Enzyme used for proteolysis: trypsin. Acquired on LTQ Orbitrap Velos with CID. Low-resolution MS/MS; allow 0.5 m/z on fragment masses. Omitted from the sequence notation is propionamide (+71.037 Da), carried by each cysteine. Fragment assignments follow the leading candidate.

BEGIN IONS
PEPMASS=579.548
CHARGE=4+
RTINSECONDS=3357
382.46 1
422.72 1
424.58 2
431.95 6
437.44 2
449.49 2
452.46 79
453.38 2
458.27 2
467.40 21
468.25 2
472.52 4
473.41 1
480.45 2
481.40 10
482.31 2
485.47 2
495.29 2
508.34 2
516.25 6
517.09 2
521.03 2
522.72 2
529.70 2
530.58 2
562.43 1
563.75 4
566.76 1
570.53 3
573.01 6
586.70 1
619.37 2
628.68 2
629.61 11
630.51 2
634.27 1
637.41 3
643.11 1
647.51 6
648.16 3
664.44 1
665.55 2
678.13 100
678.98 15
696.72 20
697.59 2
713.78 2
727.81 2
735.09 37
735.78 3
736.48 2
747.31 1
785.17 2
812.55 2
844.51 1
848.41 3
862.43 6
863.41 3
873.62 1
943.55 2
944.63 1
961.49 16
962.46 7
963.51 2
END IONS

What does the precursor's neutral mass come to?
Take the m/z, subtract 1.00728, multiply what remains by 4, and you get 2314.163 Da.

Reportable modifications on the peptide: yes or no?
Yes. Mods: oxidation on M3.

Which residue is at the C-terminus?
Arginine, written R.

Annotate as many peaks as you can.
y4 (508.34), y5 (637.41), y10^2+ (573.01), y11^2+ (629.61), y12^2+ (678.13), y12^3+ (452.46), y19^3+ (696.72), y20^3+ (735.09), b8 (862.43), b9 (961.49), b9^2+ (481.40), b10^2+ (529.70), b9-18 (943.55), b8 isotope (863.41), b9 isotope (962.46)

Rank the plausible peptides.
IDM(+15.99)GGEKDVPLISAHVESVFR (almost certain)

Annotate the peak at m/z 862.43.
Peak at m/z 862.43, assigned b8: the first 8 residues (IDMGGEKD), charge 1+.

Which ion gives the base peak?
The peak at m/z 678.13 is the ion y12^2+, which here means the last 12 residues (PLISAHVESVFR), charge 2+.